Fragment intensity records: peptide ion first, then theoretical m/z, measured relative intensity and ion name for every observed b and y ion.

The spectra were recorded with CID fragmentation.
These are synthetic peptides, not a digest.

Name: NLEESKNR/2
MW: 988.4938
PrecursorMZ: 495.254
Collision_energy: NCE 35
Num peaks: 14
175.119 19 y(1)
228.134 230 b(2)
289.162 135 y(2)
357.177 173 b(3)
381.691 307 y(6)++
408.198 19 b(7)++
417.257 77 y(3)
438.233 365 y(7)++
486.219 288 b(4)
504.289 269 y(4)
573.251 38 b(5)
633.331 500 y(5)
762.374 999 y(6)
815.389 19 b(7)

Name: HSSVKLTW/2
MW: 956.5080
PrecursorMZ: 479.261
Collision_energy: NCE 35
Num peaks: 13
205.097 714 y(1)
225.098 714 b(2)
306.145 856 y(2)
312.130 285 b(3)
377.216 999 b(7)++
411.199 285 b(4)
419.229 285 y(3)
539.294 285 b(5)
547.324 143 y(4)
652.378 285 b(6)
733.424 999 y(6)
753.425 571 b(7)
820.456 856 y(7)

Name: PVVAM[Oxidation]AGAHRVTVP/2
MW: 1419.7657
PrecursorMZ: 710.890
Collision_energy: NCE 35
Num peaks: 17
503.766 40 b(10)++
514.269 20 b(5)
553.300 70 b(11)++
563.295 30 y(11)++
571.356 40 y(5)
585.307 10 b(6)
603.824 250 b(12)++
612.830 60 y(12)++
653.358 999 b(13)++
662.364 40 y(13)++
779.452 10 y(7)
836.474 30 y(8)
850.424 30 b(9)
907.511 30 y(9)
1054.546 10 y(10)
1105.594 10 b(11)
1125.583 10 y(11)

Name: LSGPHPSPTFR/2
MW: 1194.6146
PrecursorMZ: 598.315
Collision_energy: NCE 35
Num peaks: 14
421.219 80 y(7)++
469.746 70 y(8)++
492.257 190 b(5)
498.257 250 y(9)++
511.259 10 b(10)++
520.288 50 y(4)
541.773 150 y(10)++
589.309 999 b(6)
607.320 40 y(5)
676.341 30 b(7)
704.373 679 y(6)
841.432 40 y(7)
938.484 20 y(8)
1021.510 40 b(10)

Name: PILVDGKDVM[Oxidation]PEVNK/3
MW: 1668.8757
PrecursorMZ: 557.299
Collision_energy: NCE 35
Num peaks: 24
211.144 116 b(2)
261.156 23 y(2)
324.228 46 b(3)
360.224 23 y(3)
367.181 23 y(6)++
423.297 70 b(4)
469.271 23 b(9)++
474.229 23 y(8)++
489.267 46 y(4)
538.324 395 b(5)
542.789 139 b(10)++
566.787 139 y(10)++
586.320 209 y(5)
591.315 23 b(11)++
595.345 23 b(6)
624.300 232 y(11)++
655.837 139 b(12)++
673.835 651 y(12)++
705.371 93 b(13)++
723.440 46 b(7)
730.377 999 y(13)++
733.355 46 y(6)
762.392 93 b(14)++
786.919 70 y(14)++

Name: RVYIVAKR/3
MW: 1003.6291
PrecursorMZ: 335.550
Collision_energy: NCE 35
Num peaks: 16
175.119 130 y(1)
187.629 90 y(3)++
237.163 290 y(4)++
256.177 60 b(2)
293.705 30 y(5)++
303.214 200 y(2)
316.200 70 b(5)++
374.251 999 y(3)
375.237 200 y(6)++
419.240 519 b(3)
424.771 60 y(7)++
473.319 519 y(4)
532.324 729 b(4)
586.404 20 y(5)
631.393 80 b(5)
702.430 10 b(6)

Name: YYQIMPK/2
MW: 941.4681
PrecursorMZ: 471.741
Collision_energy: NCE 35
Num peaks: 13
147.113 70 y(1)
244.166 579 y(2)
308.678 20 y(5)++
327.134 430 b(2)
375.206 250 y(3)
390.210 40 y(6)++
455.193 430 b(3)
488.290 320 y(4)
568.277 230 b(4)
616.349 999 y(5)
699.317 470 b(5)
779.412 100 y(6)
796.370 70 b(6)

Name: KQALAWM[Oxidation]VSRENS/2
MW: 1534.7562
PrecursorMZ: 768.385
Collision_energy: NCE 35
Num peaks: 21
328.198 67 b(3)
441.282 133 b(4)
505.237 266 y(4)
512.319 266 b(5)
592.269 466 y(5)
594.321 200 b(10)++
658.843 599 b(11)++
691.337 333 y(6)
698.398 333 b(6)
704.338 200 y(12)++
715.864 999 b(12)++
838.372 400 y(7)
845.434 133 b(7)
944.502 200 b(8)
1024.452 733 y(8)
1031.534 333 b(9)
1095.489 666 y(9)
1187.635 67 b(10)
1208.573 266 y(10)
1279.610 533 y(11)
1407.669 200 y(12)

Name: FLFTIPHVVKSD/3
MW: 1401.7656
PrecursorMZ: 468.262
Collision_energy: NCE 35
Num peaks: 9
261.160 170 b(2)
391.214 40 y(7)++
408.228 20 b(3)
447.756 10 y(8)++
448.240 20 y(4)
498.280 70 y(9)++
571.814 999 y(10)++
628.356 80 y(11)++
781.420 30 y(7)

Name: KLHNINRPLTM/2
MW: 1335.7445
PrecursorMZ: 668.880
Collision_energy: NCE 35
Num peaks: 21
242.186 20 b(2)
251.106 70 y(2)
379.245 60 b(3)
438.762 20 b(7)++
461.243 80 y(4)
479.761 30 y(8)++
487.288 10 b(8)++
493.288 20 b(4)
543.830 90 b(9)++
548.290 999 y(9)++
594.354 250 b(10)++
604.832 310 y(10)++
606.372 110 b(5)
617.344 70 y(5)
720.415 30 b(6)
731.387 250 y(6)
844.471 210 y(7)
876.516 140 b(7)
958.514 400 y(8)
1095.573 120 y(9)
1208.657 40 y(10)

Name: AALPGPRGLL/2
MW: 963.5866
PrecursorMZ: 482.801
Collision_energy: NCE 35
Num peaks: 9
256.166 110 b(3)
355.221 999 y(7)++
410.240 10 b(5)
411.763 220 y(8)++
417.253 40 b(9)++
555.361 10 y(5)
612.383 20 y(6)
709.436 410 y(7)
833.499 20 b(9)

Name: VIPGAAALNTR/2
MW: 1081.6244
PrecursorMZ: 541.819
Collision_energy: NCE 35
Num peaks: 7
213.160 20 b(2)
390.210 10 y(3)
435.743 999 y(9)++
492.285 30 y(10)++
509.308 10 b(6)
693.429 10 b(8)
870.479 90 y(9)

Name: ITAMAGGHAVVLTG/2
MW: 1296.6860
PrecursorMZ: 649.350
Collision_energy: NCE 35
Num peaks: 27
215.139 50 b(2)
286.176 20 b(3)
290.171 160 y(3)
389.239 140 y(4)
417.217 20 b(4)
441.246 20 y(10)++
455.234 30 b(10)++
488.308 30 y(5)
504.768 190 b(11)++
506.766 20 y(11)++
542.284 30 y(12)++
545.275 20 b(6)
559.345 20 y(6)
561.310 529 b(12)++
592.808 50 y(13)++
602.297 50 b(7)
611.834 999 b(13)++
696.404 10 y(7)
739.356 20 b(8)
753.425 10 y(8)
810.447 70 y(9)
881.484 40 y(10)
909.461 659 b(10)
1008.530 669 b(11)
1012.524 10 y(11)
1083.562 30 y(12)
1121.614 330 b(12)